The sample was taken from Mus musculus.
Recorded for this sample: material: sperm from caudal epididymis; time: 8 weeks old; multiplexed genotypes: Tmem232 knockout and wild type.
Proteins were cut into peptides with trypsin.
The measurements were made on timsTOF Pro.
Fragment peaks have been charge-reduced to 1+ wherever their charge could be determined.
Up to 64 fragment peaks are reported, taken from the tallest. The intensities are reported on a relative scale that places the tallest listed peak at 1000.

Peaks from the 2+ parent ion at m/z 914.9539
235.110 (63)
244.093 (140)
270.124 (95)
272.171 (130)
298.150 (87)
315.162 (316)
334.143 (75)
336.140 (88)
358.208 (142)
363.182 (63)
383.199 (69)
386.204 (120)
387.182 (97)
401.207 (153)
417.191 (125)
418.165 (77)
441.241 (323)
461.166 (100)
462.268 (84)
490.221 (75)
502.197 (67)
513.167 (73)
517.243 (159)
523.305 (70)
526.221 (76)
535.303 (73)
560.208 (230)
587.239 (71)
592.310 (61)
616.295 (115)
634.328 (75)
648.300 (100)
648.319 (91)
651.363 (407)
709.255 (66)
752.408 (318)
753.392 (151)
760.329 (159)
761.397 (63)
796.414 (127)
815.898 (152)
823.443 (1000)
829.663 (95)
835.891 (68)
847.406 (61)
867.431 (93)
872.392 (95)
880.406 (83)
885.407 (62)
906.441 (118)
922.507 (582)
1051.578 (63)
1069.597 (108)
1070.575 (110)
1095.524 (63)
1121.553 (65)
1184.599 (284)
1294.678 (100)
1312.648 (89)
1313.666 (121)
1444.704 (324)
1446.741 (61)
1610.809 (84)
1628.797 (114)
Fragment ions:
m/z 823.443: y7
m/z 922.507: y8
m/z 651.363: y5
m/z 752.408: y6
m/z 315.162: b3
m/z 1184.599: y10
m/z 760.329: b7
m/z 517.243: b5
m/z 401.207: y3
m/z 358.208: a4
m/z 244.093: int. QD
m/z 272.171: y2
m/z 386.204: b4
m/z 906.441: precursor-NH3²⁺
m/z 1628.797: y14
m/z 1069.597: y9
m/z 1294.678: y11-H2O
m/z 648.319: y11-NH3²⁺
m/z 1312.648: y11
m/z 634.328: y5-NH3
m/z 535.303: y9²⁺
m/z 383.199: y3-H2O
m/z 1051.578: y9-H2O
Ranked matches:
1. VTNAMQDFVATHLEPR, firm
Mods: none | Precursor mass error: -0.3 ppm | Matched intensity: 54% | Backbone bonds with an ion: 12 of 15 | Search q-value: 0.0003 | Protein's organism: Mus musculus | Residues the ladder does not order: V1-T2, H12-L13, P15-R16